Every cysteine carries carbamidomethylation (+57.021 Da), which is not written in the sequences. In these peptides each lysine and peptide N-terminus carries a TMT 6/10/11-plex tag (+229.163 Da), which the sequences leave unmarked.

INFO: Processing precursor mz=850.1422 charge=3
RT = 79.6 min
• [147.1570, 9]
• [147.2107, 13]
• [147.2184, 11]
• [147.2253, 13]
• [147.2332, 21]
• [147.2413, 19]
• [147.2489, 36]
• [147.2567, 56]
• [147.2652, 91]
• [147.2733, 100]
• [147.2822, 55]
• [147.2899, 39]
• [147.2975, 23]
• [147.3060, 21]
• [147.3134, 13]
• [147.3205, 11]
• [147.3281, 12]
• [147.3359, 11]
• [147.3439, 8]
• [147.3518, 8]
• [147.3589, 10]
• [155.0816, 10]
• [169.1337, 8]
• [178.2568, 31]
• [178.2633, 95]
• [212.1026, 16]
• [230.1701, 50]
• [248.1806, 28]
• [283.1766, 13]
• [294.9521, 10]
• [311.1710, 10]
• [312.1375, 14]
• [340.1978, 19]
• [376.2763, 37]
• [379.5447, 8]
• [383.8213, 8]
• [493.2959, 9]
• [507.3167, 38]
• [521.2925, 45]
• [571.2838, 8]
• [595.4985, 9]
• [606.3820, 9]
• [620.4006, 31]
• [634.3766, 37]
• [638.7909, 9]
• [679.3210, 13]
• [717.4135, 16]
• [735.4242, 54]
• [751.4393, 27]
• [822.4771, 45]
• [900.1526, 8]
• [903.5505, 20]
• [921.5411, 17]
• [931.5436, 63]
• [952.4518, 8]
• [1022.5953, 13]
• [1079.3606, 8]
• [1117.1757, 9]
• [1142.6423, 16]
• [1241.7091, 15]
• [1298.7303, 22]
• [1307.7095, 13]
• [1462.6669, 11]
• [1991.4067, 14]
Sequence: AGYITPVPGGVGPMTVAMLMK (99%)
Modifications: only the fixed ones
Molecular formula: C110[13C]8H196N24[15N]2O29S3
Precursor neutral mass: 2547.405 Da
Fragment annotation: y1 +K at 376.28 | y2 +M at 507.32 | y3 +L at 620.40 | y4 +M at 751.44 | y5 +A at 822.48 | y6 +V at 921.54 | y7 +T at 1022.60 | y10 +GPM at 1307.71 | b3 +AGY at 521.29 | b4 +I at 634.38 | b5 +T at 735.42 | b7 +PV at 931.54 | b10 +PGG at 1142.64 | b11 +V at 1241.71 | b12 +G at 1298.73 | b5-H2O at 717.41 | a3 at 493.30 | a4 at 606.38 | a7 at 903.55 | internal PGG at 212.10 | internal VPGG at 311.17 | cleaved tag at 230.17

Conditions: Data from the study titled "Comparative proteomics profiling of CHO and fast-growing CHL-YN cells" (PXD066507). The sample derives from Cricetulus griseus. Sample conditions: tmt channels: CHO-K1-IgG cells, CHL-YN-IgG cells, lung tissue (triplicates); fraction: 23. Protease: trypsin. MS/MS on Orbitrap Fusion Lumos, fragmentation by HCD.